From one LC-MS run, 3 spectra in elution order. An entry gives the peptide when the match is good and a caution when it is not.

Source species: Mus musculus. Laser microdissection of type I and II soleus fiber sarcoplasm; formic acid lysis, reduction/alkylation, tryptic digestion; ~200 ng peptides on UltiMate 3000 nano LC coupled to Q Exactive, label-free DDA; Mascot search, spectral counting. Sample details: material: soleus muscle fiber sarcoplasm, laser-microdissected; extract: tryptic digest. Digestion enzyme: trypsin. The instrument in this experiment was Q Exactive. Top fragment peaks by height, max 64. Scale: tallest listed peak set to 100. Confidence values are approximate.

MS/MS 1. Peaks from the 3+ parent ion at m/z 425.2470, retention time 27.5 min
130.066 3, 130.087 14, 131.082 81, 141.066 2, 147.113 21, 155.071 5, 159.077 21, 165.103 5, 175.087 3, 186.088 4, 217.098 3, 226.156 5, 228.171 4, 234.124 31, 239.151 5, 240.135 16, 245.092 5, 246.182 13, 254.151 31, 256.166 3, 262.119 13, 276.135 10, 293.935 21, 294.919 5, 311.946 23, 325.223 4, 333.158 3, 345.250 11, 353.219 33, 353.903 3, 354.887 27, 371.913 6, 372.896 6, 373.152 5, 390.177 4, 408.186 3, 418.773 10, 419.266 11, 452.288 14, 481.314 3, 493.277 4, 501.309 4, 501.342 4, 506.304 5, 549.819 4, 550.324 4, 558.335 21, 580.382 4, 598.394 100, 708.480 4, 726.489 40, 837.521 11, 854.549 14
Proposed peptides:
#1 SANFQKPK(fo)VVK | highly likely
Elemental formula: C58H96N16O16 | Calculated mass: 1272.7190 Da | Cleavages seen: 9 of 10 | Protein: Myosin-2 (Myh2, G3UW82) | Protein's organism: Mus musculus
Matched peaks: 130.087 (y1-17); 131.082 (a2); 141.066 (b2-18); 147.113 (y1); 159.077 (b2); 186.088 (int(AN)); 226.156 (int(KP)); 228.171 (y2-18); 234.124 (int(NF-28)); 246.182 (y2); 254.151 (int(PK(fo))); 256.166 (int(K(fo)V)); 262.119 (int(NF)); 276.135 (int(FQ)); 333.158 (int(ANF)); 345.250 (y3); 353.219 (int(PK(fo)V)); 390.177 (int(NFQ)); 419.266 (y7-17^2); 452.288 (int(PK(fo)VV)); 481.314 (int(KPK(fo)V)); 501.309 (y8^2); 501.342 (y4); 549.819 (y9-17^2); 550.324 (y9-17^2 M+1); 558.335 (y9^2); 598.394 (y5); 726.489 (y6); 837.521 (y7-17); 854.549 (y7)

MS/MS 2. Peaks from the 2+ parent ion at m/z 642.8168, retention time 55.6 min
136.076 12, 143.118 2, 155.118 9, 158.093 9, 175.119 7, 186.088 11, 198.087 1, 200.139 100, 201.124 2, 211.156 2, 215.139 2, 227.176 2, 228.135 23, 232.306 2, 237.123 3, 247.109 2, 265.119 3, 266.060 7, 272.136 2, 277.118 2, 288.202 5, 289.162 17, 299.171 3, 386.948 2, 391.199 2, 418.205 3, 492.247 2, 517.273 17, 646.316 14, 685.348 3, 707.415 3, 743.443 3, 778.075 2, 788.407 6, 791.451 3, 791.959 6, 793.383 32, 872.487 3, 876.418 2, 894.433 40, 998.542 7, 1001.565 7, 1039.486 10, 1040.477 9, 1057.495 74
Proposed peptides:
#1 (cam)-GLYTFEVENR | more likely than not
Matched peaks: 136.076 (imm. Y); 158.093 (y1-17); 175.119 (y1); 200.139 (a2); 228.135 (b2); 237.123 (int(YT-28)); 247.109 (int(YT-18)); 265.119 (int(YT)); 272.136 (y2-17); 277.118 (int(FE)); 289.162 (y2); 391.199 (b3); 418.205 (y3); 492.247 (b4); 517.273 (y4); 646.316 (y5); 793.383 (y6); 876.418 (y7-18); 894.433 (y7); 1039.486 (y8-18); 1040.477 (y8-17); 1057.495 (y8)

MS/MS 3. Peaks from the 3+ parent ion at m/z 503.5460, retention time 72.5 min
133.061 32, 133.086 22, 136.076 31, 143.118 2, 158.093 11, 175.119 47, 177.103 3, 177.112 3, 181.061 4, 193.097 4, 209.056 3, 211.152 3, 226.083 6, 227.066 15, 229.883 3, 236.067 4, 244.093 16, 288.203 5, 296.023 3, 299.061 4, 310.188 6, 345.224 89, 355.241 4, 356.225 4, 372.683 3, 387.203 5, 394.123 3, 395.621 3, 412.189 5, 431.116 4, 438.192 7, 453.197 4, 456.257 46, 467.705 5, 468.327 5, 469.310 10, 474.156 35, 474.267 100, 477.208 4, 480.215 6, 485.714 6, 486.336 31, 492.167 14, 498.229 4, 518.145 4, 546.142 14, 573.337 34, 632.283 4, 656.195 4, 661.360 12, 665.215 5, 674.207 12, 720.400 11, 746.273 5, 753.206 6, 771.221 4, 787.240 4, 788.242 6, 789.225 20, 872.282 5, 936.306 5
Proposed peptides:
#1 DQGGYEDFVEGLR and an aluminium ion in place of three protons (+23.958 Da), position not fixed by the fragments | highly likely
Protein: Myosin light chain 1/3, skeletal muscle isoform (Myl1, P05977) | Protein's organism: Mus musculus
Matched peaks: 136.076 (imm. Y); 158.093 (y1-17); 175.119 (y1); 226.083 (b2-18); 227.066 (b2-17); 244.093 (b2); 288.203 (y2); 345.224 (y3); 431.116 (int(GGYE(al))); 456.257 (y4-18); 474.267 (y4); 485.714 (y8-18^2); 573.337 (y5); 656.195 (b6-18); 674.207 (b6); 720.400 (y6); 771.221 (b7-18); 789.225 (b7)